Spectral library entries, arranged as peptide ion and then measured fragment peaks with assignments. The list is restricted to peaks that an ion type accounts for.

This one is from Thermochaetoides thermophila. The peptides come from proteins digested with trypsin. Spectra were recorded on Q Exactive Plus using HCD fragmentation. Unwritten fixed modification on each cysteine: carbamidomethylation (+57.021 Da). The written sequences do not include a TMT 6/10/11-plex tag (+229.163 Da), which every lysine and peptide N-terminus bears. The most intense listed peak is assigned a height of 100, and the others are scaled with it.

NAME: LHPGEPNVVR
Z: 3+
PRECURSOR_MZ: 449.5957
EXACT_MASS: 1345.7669
102.05 : 3 <Imm-E>
110.07 : 28 <Imm-H>
112.09 : 4 <Imm-R-NH3>
155.08 : 21 <int(PG)>
158.09 : 7 <y1-NH3>
175.12 : 43 <y1>
199.11 : 7 <int(EP-CO)>
212.10 : 9 <int(PN)>
227.10 : 3 <int(EP)>
230.17 : 38 <whole tag>
240.66 : 7 <b2^2+>
257.16 : 2 <y2-NH3>
274.19 : 5 <y2>
284.12 : 15 <int(PGE)>
284.16 : 2 <y5-NH3^2+>
289.19 : 2 <b3^2+>
292.68 : 8 <y5^2+>
311.17 : 9 <int(PNV)>
315.26 : 19 <a1>
317.70 : 12 <b4^2+>
343.25 : 59 <b1>
373.26 : 6 <y3>
382.22 : 7 <b5^2+>
410.24 : 2 <int(PNVV)>
434.24 : 9 <y8^2+>
452.32 : 29 <a2>
470.27 : 4 <y4-NH3>
480.31 : 100 <b2>
487.30 : 15 <y4>
487.77 : 3 <b7^2+>
567.32 : 7 <y5-NH3>
584.35 : 84 <y5>
634.39 : 2 <b4>
695.38 : 3 <y6-H2O>
713.39 : 12 <y6>
735.44 : 4 <a5>
752.40 : 6 <y7-H2O>
763.43 : 5 <b5>
770.42 : 38 <y7>
867.47 : 10 <y8>
$$$$
Conf.: almost certain

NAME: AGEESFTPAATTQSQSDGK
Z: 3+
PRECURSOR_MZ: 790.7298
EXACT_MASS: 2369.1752
101.07 : 9 <Imm-Q>
120.08 : 10 <Imm-F>
141.10 : 8 <int(PA-CO)>
169.10 : 19 <int(PA)>
230.11 : 5 <int(TQ)>
230.17 : 40 <whole tag>
240.13 : 15 <int(PAA)>
270.14 : 4 <int(TPA)>
317.14 : 4 <int(TQS)>
341.18 : 5 <int(TPAA)>
376.27 : 13 <y1>
433.30 : 51 <y2>
548.32 : 24 <y3>
616.31 : 11 <b4>
635.36 : 53 <y4>
685.33 : 8 <b5-H2O>
703.34 : 20 <b5>
745.40 : 4 <y5-H2O>
746.39 : 11 <y5-NH3>
763.41 : 19 <y5>
850.44 : 60 <y6>
923.47 : 9 <a7>
933.45 : 23 <b7-H2O>
951.46 : 100 <b7>
961.48 : 11 <y7-NH3>
978.51 : 17 <y7>
1079.55 : 13 <y8>
1119.55 : 24 <b9>
1162.59 : 4 <y9-H2O>
1163.58 : 9 <y9-NH3>
1180.60 : 9 <y9>
1190.59 : 23 <b10>
1291.64 : 6 <b11>
1419.72 : 6 <y12>
$$$$
Conf.: almost certain

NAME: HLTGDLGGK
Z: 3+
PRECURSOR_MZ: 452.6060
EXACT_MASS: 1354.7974
110.07 : 2 <Imm-H>
115.05 : 1 <int(GG)>
159.08 : 2 <int(TG)>
171.11 : 1 <int(LG)>
184.12 : 3 <b1^2+>
215.14 : 1 <int(LT)>
217.15 : 3 <y2^2+>
230.17 : 22 <whole tag>
240.66 : 4 <b2^2+>
274.10 : 8 <int(TGD)>
282.18 : 5 <b3-H2O^2+>
291.18 : 12 <b3^2+>
310.69 : 4 <b4-H2O^2+>
319.69 : 7 <b4^2+>
339.23 : 8 <a1>
367.23 : 64 <b1>
368.20 : 8 <b5-H2O^2+>
376.27 : 13 <y1>
377.21 : 39 <b5^2+>
387.19 : 2 <int(LTGD)>
433.30 : 28 <y2>
480.31 : 32 <b2>
490.32 : 100 <y3>
563.35 : 1 <b3-H2O>
581.36 : 5 <b3>
603.40 : 11 <y4>
620.37 : 1 <b4-H2O>
638.38 : 5 <b4>
718.43 : 3 <y5>
735.40 : 3 <b5-H2O>
753.41 : 52 <b5>
757.44 : 1 <y6-H2O>
775.45 : 6 <y6>
$$$$
Conf.: almost certain

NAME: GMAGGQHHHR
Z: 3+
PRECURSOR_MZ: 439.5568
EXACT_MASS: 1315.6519
104.05 : 3 <Imm-M>
110.07 : 100 <Imm-H>
112.09 : 4 <Imm-R-NH3>
115.05 : 2 <int(GG)>
157.11 : 2 <y1-H2O>
158.09 : 4 <y1-NH3>
175.12 : 48 <y1>
186.09 : 2 <int(GQ)>
225.12 : 10 <y3^2+>
230.17 : 9 <whole tag>
247.13 : 5 <int(HH-CO)>
275.12 : 15 <int(HH)>
287.19 : 6 <b1>
293.65 : 9 <y4^2+>
294.17 : 3 <y2-H2O>
295.15 : 9 <y2-NH3>
312.18 : 39 <y2>
349.17 : 1 <y5-NH3^2+>
386.19 : 1 <y6^2+>
390.24 : 8 <a2>
418.23 : 20 <b2>
425.71 : 2 <b7-H2O^2+>
426.21 : 1 <b7-NH3^2+>
432.21 : 7 <y3-NH3>
433.55 : 2 <p-H2O^3+>
433.88 : 5 <p-NH3^3+>
434.72 : 4 <b7^2+>
449.24 : 56 <y3>
461.27 : 5 <a3>
489.27 : 18 <b3>
503.25 : 2 <b8^2+>
546.29 : 24 <b4>
569.27 : 3 <y4-NH3>
571.78 : 1 <b9^2+>
575.32 : 8 <a5>
586.29 : 21 <y4>
603.31 : 35 <b5>
697.33 : 2 <y5-NH3>
703.37 : 26 <a6>
714.36 : 2 <y5>
731.37 : 42 <b6>
771.38 : 2 <y6>
811.37 : 3 <y7-NH3>
828.40 : 7 <y7>
840.43 : 8 <a7>
851.40 : 2 <b7-NH3>
868.43 : 11 <b7>
882.41 : 1 <y8-NH3>
899.43 : 4 <y8>
$$$$
Conf.: almost certain

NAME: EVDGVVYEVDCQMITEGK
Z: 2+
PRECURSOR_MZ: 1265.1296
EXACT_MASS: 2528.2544
136.07 : 23 <Imm-Y>
230.17 : 100 <whole tag>
331.22 : 19 <a1>
359.21 : 46 <b1>
376.27 : 86 <y1>
430.28 : 10 <a2>
433.30 : 45 <y2>
458.28 : 21 <b2>
562.34 : 15 <y3>
573.31 : 83 <b3>
630.33 : 25 <b4>
663.39 : 37 <y4>
701.40 : 25 <a5>
729.40 : 52 <b5>
776.47 : 24 <y5>
828.47 : 32 <b6>
907.51 : 16 <y6>
991.53 : 16 <b7>
992.53 : 17 <b7 isotope>
1035.57 : 11 <y7>
1120.58 : 15 <b8>
1334.67 : 16 <b10>
$$$$
Conf.: almost certain